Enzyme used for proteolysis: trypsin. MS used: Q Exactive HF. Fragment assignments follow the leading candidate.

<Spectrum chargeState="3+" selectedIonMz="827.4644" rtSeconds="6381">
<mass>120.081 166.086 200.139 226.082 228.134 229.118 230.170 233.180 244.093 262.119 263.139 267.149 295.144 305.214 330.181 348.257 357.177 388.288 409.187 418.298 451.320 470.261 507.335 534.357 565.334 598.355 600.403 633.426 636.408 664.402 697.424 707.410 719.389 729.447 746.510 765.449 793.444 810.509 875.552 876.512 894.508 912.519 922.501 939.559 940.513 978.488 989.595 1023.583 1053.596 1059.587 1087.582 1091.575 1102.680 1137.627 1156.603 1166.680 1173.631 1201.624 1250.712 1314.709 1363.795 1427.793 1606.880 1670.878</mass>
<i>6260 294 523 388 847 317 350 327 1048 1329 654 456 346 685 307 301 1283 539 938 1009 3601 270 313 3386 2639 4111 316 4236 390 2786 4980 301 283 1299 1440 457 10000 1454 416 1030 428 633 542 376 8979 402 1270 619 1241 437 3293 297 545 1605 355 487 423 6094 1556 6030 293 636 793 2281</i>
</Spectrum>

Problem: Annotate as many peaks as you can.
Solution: F immonium = 120.081 | internal NI-CO = 200.139 | internal NE-H2O = 226.082 | internal NI = 228.134 | internal VE = 229.118 | internal NE = 244.093 | internal FN = 262.119 | internal FF-CO = 267.149 | internal FF = 295.144 | cleaved tag = 305.214 | internal LNE = 357.177 | internal FFN = 409.187 | b1 = 418.298 | y1 = 451.320 | internal ILNE = 470.261 | y2-CH4SO = 534.357 | b2 = 565.334 | y2 = 598.355 | b3-CH4SO = 600.403 | y3-CH4SO = 633.426 | a3 = 636.408 | b3 = 664.402 | y3 = 697.424 | b4-CH4SO = 729.447 | y4-CH4SO = 746.510 | a4 = 765.449 | b4 = 793.444 | y4 = 810.509 | y5-CH4SO = 875.552 | b5-CH4SO = 876.512 | a5 = 912.519 | b5-H2O = 922.501 | y5 = 939.559 | b5 = 940.513 | y6-CH4SO = 989.595 | b6-CH4SO = 1023.583 | y6 = 1053.596 | a6 = 1059.587 | b6 = 1087.582 | y7-CH4SO = 1102.680 | b7-CH4SO = 1137.627 | y7 = 1166.680 | a7 = 1173.631 | b7 = 1201.624 | b8-CH4SO = 1250.712 | b8 = 1314.709 | b9-CH4SO = 1363.795 | b9 = 1427.793 | b11-CH4SO = 1606.880 | b11 = 1670.878

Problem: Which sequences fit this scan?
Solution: [TMTpro]-LM[Oxidation]VEFFNILNEIVM[Oxidation]K[TMTpro] - 0.99